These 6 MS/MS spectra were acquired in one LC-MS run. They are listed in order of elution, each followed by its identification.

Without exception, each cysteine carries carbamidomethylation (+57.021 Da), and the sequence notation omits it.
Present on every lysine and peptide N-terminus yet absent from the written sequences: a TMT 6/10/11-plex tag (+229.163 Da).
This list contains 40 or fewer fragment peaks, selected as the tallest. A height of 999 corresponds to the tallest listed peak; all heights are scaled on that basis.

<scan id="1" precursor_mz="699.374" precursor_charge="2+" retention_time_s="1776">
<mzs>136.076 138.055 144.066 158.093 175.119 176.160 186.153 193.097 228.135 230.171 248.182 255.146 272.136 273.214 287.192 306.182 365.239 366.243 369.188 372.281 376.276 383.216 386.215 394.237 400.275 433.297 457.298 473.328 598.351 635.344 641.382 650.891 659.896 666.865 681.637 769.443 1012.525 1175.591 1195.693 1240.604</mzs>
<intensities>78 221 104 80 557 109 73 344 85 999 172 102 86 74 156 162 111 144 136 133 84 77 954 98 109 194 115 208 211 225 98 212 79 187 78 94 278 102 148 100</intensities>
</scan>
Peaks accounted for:
175.119  y(1)
386.215  y(3)
287.192  b(1)
400.275  b(2)
457.298  b(3)
641.382  b(5)
769.443  b(6)
1012.525  b(8)
158.093  y(1)-NH3
272.136  y(2)-NH3
369.188  y(3)-NH3
372.281  a(2)
230.171  cleaved tag
Likeliest peptide: GLGPSQQDPNR
Est. probability: 99%
Modified residues: only the fixed ones
Calculated monoisotopic mass: 1396.7262 Da
Backbone bonds with an ion: 7 of 10
From protein: Transient receptor potential cation channel subfamily V member 2 (Trpv2, Q9WTR1)
Taxon: Mus musculus
Neutral mass: 1396.733 Da

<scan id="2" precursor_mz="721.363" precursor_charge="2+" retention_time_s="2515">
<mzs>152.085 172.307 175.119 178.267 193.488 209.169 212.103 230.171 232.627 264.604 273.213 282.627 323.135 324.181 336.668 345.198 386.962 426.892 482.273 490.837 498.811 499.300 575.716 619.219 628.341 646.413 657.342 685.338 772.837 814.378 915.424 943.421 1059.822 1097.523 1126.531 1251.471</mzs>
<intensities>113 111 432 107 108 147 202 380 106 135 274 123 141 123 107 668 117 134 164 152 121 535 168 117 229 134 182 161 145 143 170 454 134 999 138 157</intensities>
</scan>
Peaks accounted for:
175.119  y(1)
499.300  y(4)
628.341  y(5)
1097.523  y(9)
345.198  b(1)
685.338  b(4)
814.378  b(5)
943.421  b(6)
482.273  y(4)-NH3
657.342  a(4)
915.424  a(6)
212.103  PN internal
230.171  cleaved tag
Likeliest peptide: DPNEEEPNIR
Est. probability: 99%
Modified residues: only the fixed ones
Calculated monoisotopic mass: 1440.7048 Da
Backbone bonds with an ion: 5 of 9
From protein: Differentially expressed in FDCP 8 (Def8, Q99J78)
Taxon: Mus musculus
Neutral mass: 1440.711 Da

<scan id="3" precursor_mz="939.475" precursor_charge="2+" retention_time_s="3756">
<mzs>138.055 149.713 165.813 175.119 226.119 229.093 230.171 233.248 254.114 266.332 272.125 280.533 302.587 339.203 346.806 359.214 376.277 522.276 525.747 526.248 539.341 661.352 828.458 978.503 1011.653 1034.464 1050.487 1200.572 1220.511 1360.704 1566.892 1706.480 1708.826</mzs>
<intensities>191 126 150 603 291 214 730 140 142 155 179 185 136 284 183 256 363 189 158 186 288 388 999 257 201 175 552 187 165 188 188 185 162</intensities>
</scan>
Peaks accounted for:
175.119  y(1)
828.458  y(7)
1200.572  y(10)
359.214  b(1)
522.276  b(2)
1050.487  b(6)
525.747  b(6)++
661.352  b(3)-NH3
339.203  PQL internal
230.171  cleaved tag
526.248  b(6)++ M+1
Likeliest peptide: EYRPCDPQLVSER
Est. probability: 90%
Modified residues: only the fixed ones
Calculated monoisotopic mass: 1876.9304 Da
Backbone bonds with an ion: 5 of 12
From protein: Spectrin beta chain (Sptbn2, Q68FG2)
Taxon: Mus musculus
Neutral mass: 1876.935 Da

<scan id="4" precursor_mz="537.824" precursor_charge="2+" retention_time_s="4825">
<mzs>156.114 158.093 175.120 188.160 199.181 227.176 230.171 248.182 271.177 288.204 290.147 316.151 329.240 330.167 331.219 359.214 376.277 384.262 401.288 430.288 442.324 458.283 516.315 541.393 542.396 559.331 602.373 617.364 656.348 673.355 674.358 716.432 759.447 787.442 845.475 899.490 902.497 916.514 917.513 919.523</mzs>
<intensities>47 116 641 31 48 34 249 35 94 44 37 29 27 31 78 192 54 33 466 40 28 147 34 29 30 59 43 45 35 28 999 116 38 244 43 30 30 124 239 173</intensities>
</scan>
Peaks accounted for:
175.120  y(1)
288.204  y(2)
401.288  y(3)
516.315  y(4)
617.364  y(5)
716.432  y(6)
359.214  b(1)
458.283  b(2)
559.331  b(3)
674.358  b(4)
787.442  b(5)
158.093  y(1)-NH3
271.177  y(2)-NH3
384.262  y(3)-NH3
656.348  b(4)-H2O
331.219  a(1)
430.288  a(2)
759.447  a(5)
199.181  LL-CO internal
227.176  LL internal
316.151  VTD internal
330.167  TDL internal
230.171  cleaved tag
Likeliest peptide: EVTDLLR
Est. probability: 98%
Modified residues: only the fixed ones
Calculated monoisotopic mass: 1073.6284 Da
Backbone bonds with an ion: 6 of 6
Neutral mass: 1073.633 Da

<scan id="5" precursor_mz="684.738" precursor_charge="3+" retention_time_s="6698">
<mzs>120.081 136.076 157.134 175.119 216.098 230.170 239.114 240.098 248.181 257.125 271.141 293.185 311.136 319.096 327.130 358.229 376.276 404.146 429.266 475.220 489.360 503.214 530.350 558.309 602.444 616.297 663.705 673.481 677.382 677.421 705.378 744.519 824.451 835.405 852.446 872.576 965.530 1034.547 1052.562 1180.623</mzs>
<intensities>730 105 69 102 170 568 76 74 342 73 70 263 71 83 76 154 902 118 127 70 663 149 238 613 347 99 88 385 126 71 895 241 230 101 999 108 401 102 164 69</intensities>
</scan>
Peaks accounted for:
376.276  y(1)
489.360  y(2)
602.444  y(3)
673.481  y(4)
744.519  y(5)
872.576  y(6)
358.229  b(1)
429.266  b(2)
558.309  b(3)
705.378  b(4)
852.446  b(5)
965.530  b(6)
1052.562  b(7)
1180.623  b(8)
1034.547  b(7)-H2O
677.382  a(4)
824.451  a(5)
216.098  SQ internal
257.125  QQ internal
271.141  QAA internal
120.081  Imm-F
230.170  cleaved tag
Likeliest peptide: QAEFFLSQQAALLK
Est. probability: 99%
Modified residues: only the fixed ones
Calculated monoisotopic mass: 2051.1821 Da
Backbone bonds with an ion: 13 of 13
From protein: Anaphase-promoting complex subunit 5 (Anapc5, Q8BTZ4)
Taxon: Mus musculus
Neutral mass: 2051.192 Da

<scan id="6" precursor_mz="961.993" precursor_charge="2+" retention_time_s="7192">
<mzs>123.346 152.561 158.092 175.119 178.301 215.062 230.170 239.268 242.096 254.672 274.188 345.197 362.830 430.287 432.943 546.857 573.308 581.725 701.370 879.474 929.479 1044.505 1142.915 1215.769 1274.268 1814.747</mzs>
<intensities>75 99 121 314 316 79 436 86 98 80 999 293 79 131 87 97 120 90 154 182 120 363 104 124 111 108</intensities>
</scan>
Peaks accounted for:
175.119  y(1)
274.188  y(2)
879.474  y(7)
345.197  b(1)
701.370  b(4)
929.479  b(6)
1044.505  b(7)
158.092  y(1)-NH3
430.287  a(2)
230.170  cleaved tag
Likeliest peptide: DLNELDDVPFFDVR
Est. probability: 90%
Modified residues: only the fixed ones
Calculated monoisotopic mass: 1921.9624 Da
Backbone bonds with an ion: 6 of 13
From protein: F-box/WD repeat-containing protein 8 (Fbxw8, Q8BIA4)
Taxon: Mus musculus
Neutral mass: 1921.971 Da

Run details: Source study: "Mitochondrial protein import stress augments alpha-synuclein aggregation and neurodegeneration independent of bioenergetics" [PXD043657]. Species of origin: Mus musculus. Mouse model of Parkinson disease expressing A53T alpha-synuclein was compared with the same model carrying a mild mitochondrial protein import clogger (Ant1 mutant). Detergent-insoluble fractions of spinal cord were analysed by TMT proteomics to find co-aggregating mitochondrial proteins. Experimental condition: material: spinal cord, Triton X-100 insoluble fraction; extract: 0.5% Triton X-100 insoluble fraction. Proteins were cut into peptides with trypsin. Mass spectrometer used: Orbitrap Fusion Lumos.